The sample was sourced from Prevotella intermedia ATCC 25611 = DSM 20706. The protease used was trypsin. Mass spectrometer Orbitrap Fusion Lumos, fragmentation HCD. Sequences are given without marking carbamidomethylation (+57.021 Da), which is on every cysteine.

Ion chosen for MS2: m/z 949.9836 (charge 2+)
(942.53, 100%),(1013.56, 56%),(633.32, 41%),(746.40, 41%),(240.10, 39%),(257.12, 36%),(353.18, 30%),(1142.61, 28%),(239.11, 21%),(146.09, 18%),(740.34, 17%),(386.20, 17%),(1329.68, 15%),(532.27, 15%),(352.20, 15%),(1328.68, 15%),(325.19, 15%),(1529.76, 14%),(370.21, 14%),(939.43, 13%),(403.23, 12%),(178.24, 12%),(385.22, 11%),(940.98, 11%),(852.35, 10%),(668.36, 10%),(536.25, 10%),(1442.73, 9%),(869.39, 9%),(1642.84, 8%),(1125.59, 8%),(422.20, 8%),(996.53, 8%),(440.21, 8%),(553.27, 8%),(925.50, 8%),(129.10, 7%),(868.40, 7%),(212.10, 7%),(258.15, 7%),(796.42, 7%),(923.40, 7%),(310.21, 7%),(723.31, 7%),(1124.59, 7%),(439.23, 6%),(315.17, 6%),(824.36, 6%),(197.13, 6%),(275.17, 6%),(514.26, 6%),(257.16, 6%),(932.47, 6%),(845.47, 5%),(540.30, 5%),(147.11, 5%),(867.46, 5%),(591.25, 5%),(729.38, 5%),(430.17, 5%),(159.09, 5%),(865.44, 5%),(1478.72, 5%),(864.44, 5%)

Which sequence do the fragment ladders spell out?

Converting the precursor at m/z 949.9836 (2+) to neutral mass gives 1897.953 Da.

y series, read from the C-terminus, starting from water plus a proton (19.018):
y1 147.11: +128.09 = K
y2 275.17: +128.06 = Q
y3 403.23: +128.06 = Q
y4 532.27: +129.04 = E
y5 633.32: +101.05 = T
y6 746.40: +113.08 = L/I
y7 845.47: +99.07 = V
y8 942.53: +97.06 = P
y9 1013.56: +71.03 = A
y10 1142.61: +129.05 = E
y11 1328.68: +186.07 = W
y12 1442.73: +114.05 = N
y13 1529.76: +87.03 = S
y14 1642.84: +113.08 = L/I
From: last y ion; to: whole peptide (MH+); difference: 256.12 = tentatively Q + Q

b ions in order from the N-terminus, measured from a proton (1.007):
b2 257.12: +256.11 = tentatively Q + Q
b3 370.21: +113.09 = L/I

Partial sequence: [gap 256.11]LSNWEAPVLTEQQK. Read L as L or I.

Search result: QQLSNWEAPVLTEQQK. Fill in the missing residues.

QQ weighs 256.117, for the gap of 256.11.
Its calculated mass is 1897.953 Da, and the precursor gives 1897.953.

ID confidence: secure
Matched peaks:
y1-H2O+	129.10
y1+	147.11
immonium W	159.09
internal PV	197.13
b2-H2O+	239.11
b2-NH3+	240.10
b2+	257.12
y2-H2O+	257.16
y2-NH3+	258.15
y2+	275.17
internal PVL	310.21
internal LSN	315.17
b3-H2O+	352.20
b3-NH3+	353.18
b3+	370.21
y3-H2O+	385.22
y3-NH3+	386.20
y3+	403.23
internal NWE	430.17
b4-H2O+	439.23
b4-NH3+	440.21
y4-H2O+	514.26
y4+	532.27
internal PVLTE	540.30
b5-H2O+	553.27
y5+	633.32
internal PVLTEQ	668.36
y6-NH3+	729.38
b6-NH3+	740.34
y6+	746.40
y7+	845.47
b7-H2O+	868.40
y8-NH3+	925.50
b8-H2O+	939.43
prec-H2O++	940.98
y8+	942.53
y9-NH3+	996.53
y9+	1013.56
y10-H2O+	1124.59
y10-NH3+	1125.59
y10+	1142.61
y11+	1328.68
y11+ isotope	1329.68
y12+	1442.73
b13-H2O+	1478.72
y13+	1529.76
y14+	1642.84